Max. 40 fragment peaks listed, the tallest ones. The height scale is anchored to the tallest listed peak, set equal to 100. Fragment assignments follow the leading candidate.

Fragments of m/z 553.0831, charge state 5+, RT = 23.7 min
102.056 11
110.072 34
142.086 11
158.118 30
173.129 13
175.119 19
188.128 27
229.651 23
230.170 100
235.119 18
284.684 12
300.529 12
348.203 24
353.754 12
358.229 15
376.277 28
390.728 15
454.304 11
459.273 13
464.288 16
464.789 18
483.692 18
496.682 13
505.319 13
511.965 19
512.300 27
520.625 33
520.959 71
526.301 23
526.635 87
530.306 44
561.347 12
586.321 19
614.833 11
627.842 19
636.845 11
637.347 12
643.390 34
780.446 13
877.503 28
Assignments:
- cleaved tag, 230.17
- y5, 530.31
- immonium H, 110.07
- y6, 643.39
- y8, 877.50
- internal PHI, 348.20
- y1, 175.12
- y7++, 390.73
- b1, 358.23
- y7, 780.45
- y4, 459.27
- immonium E, 102.06
Interpretation: [+229.1629]-QM[+15.9949]EK[+229.1629]DETVSDC[+57.0215]SPHIANIGR - 90%
Modifications: a TMT 6/10/11-plex tag on the N-terminus, oxidation on M2, a TMT 6/10/11-plex tag on K4 and carbamidomethylation on C11
Elemental formula: C108[13C]8H191N31[15N]2O40S2
Theoretical neutral mass: 2760.3577 Da
Intensity explained: 36%
Taxon: Mus musculus
Precursor neutral mass: 2760.379 Da
Stretches of unproven order: M2-S12, N17-G19

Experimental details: The sample analysed here came from Mus musculus. Experimental condition: strain: C57BL/6 background; material: tibialis anterior muscle; health: mixed: healthy and Duchenne muscular dystrophy models; time: 16 weeks of age; multiplexed genotypes: wild type, mdx, mdx52 (3 mice each); fraction: IEF fraction 69. Enzymatic digestion was performed using trypsin. Instrument used: Q Exactive. Fragmentation used: HCD.